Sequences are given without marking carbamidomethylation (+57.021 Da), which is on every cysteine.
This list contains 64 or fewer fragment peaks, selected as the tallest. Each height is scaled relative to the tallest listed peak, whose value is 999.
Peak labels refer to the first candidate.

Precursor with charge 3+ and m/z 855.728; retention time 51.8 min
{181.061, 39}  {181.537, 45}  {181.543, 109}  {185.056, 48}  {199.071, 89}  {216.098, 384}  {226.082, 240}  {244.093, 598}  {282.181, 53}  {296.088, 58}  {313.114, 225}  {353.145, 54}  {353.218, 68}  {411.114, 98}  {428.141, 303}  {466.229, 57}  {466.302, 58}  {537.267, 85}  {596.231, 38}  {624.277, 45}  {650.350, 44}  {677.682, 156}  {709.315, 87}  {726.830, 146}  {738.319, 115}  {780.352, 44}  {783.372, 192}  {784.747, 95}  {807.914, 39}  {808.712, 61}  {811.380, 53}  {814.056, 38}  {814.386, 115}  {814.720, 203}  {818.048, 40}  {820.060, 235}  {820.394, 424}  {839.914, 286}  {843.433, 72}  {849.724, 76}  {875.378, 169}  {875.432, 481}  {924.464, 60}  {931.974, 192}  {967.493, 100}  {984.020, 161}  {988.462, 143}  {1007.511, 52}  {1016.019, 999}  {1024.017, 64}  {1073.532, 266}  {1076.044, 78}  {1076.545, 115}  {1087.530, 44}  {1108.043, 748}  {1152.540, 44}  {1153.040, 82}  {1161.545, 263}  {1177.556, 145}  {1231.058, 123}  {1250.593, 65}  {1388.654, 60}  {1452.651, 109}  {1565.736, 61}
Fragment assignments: 624.28 -> y5, 738.32 -> y6, 875.38 -> y7, 988.46 -> y8, 1087.53 -> y9, 1250.59 -> y10, 1452.65 -> y12, 726.83 -> y12²⁺, 1565.74 -> y13, 783.37 -> y13²⁺, 839.91 -> y14²⁺, 875.43 -> y15²⁺, 931.97 -> y16²⁺, 967.49 -> y17²⁺, 1024.02 -> y18²⁺, 1161.55 -> y20²⁺, 244.09 -> b2, 811.38 -> y7-CH4SO, 924.46 -> y8-CH4SO, 1388.65 -> y12-CH4SO, 807.91 -> y14-CH4SO²⁺, 843.43 -> y15-CH4SO²⁺, 1152.54 -> y20-H2O²⁺, 1153.04 -> y20-NH3²⁺, 226.08 -> b2-H2O, 216.10 -> a2, 849.72 -> precursor-H2O³⁺
Candidate: NECDP(+15.99)ALALLSDYVLHNSNTM(+15.99)R [0.65]; alternatively anything else [0.35]
Precursor neutral mass: 2564.162 Da

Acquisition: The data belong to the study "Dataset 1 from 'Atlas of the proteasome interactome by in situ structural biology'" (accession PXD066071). Material from Homo sapiens was analysed. Sample conditions: treatment: in situ SDA crosslinking with UV; fraction: SEC fraction 6. The digest was prepared with trypsin. Note that the instrument was Orbitrap Eclipse.